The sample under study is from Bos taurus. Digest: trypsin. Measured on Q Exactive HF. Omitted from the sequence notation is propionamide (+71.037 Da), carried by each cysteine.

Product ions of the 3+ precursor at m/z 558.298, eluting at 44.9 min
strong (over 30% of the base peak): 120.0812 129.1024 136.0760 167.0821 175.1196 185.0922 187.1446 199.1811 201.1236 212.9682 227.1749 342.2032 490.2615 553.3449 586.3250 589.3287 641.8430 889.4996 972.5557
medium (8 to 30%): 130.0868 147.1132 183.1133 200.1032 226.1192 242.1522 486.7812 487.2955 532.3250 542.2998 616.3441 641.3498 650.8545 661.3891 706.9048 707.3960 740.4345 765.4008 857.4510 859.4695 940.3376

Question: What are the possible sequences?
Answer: EMLQAQLDKEAQIR
Certainty: 90%

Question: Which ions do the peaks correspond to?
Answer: {"175.1196": "y1 +R", "487.2955": "y4 +AQI", "616.3441": "y5 +E", "859.4695": "y7 +DK", "972.5557": "y8 +L", "486.7812": "y8(2+)", "586.3250": "y10(2+) +AQ", "706.9048": "y12(2+) +LQ", "542.2998": "y9-NH3(2+)", "641.3498": "y11-H2O(2+)", "641.8430": "y11-NH3(2+)"}

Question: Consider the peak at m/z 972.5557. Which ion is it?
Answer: The peak at m/z 972.5557 comes from y8, that is, the last 8 residues (LDKEAQIR), charge 1+.

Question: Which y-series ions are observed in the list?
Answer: y1, y4, y5, y7, y8, y10 and y12.

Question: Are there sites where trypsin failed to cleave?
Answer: Uncut after K9; total 1.

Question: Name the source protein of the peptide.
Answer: Stalled ribosome sensor GCN1 (GCN1, A0A3Q1N191), residues 846 to 859.